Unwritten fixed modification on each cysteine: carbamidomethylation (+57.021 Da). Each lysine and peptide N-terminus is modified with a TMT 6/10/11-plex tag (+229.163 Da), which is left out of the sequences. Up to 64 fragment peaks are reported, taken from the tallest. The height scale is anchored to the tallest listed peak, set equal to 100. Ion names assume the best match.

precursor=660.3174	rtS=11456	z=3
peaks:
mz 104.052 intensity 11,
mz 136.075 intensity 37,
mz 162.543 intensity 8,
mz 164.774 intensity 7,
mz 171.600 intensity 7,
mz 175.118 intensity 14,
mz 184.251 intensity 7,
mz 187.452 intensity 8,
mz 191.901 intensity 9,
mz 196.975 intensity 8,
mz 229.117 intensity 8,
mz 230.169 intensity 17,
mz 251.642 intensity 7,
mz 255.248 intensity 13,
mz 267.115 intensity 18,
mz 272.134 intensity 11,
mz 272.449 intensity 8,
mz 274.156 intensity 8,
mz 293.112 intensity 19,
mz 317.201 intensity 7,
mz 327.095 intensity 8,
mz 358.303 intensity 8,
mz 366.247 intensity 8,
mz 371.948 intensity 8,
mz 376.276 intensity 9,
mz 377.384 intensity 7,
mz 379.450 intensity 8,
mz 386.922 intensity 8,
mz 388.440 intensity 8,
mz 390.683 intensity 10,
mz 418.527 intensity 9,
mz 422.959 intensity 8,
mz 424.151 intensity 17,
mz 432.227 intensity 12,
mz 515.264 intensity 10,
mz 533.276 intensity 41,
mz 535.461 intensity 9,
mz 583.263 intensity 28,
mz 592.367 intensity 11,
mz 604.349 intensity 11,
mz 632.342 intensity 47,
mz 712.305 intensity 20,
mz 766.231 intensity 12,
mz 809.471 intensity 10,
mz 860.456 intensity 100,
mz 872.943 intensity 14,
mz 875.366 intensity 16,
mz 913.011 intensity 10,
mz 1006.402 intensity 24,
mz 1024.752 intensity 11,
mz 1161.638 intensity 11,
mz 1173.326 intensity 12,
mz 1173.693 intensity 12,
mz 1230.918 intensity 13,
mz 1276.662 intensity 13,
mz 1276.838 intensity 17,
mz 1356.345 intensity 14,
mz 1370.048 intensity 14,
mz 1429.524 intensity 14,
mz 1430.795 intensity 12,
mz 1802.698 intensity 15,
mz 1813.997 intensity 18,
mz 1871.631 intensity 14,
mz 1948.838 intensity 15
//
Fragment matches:
- b6, 860.46
- b4, 632.34
- b3, 533.28
- immonium Y, 136.08
- y4, 583.26
- y7, 1006.40
- y5, 712.31
- internal-YE, 293.11
- internal-MYE, 424.15
- whole tag, 230.17
- y6, 875.37
- y1, 175.12
- b2, 432.23
- a4, 604.35
- immonium M, 104.05
- y2-NH3, 272.13
- b3-H2O, 515.26
- internal-LD, 229.12
- b1, 317.20
Proposed peptide: SDTVLDIMYEMYNR (confidence 99%)
Modifications: only the fixed ones; Calculated monoisotopic mass: 1977.9379 Da; Intensity explained: 49%; Bonds covered: 10 of 13; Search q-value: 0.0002

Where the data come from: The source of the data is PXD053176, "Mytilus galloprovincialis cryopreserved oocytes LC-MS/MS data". Species of origin: Mytilus galloprovincialis. Experimental condition: material: oocytes; multiplexed conditions: seawater control, DMSO 1.5 M, ethylene glycol 1.5 M, each cryoprotectant with flash freezing or monitored slow freezing; fraction: 5. The protease used was trypsin. Mass spectrometer used: LTQ Orbitrap Elite.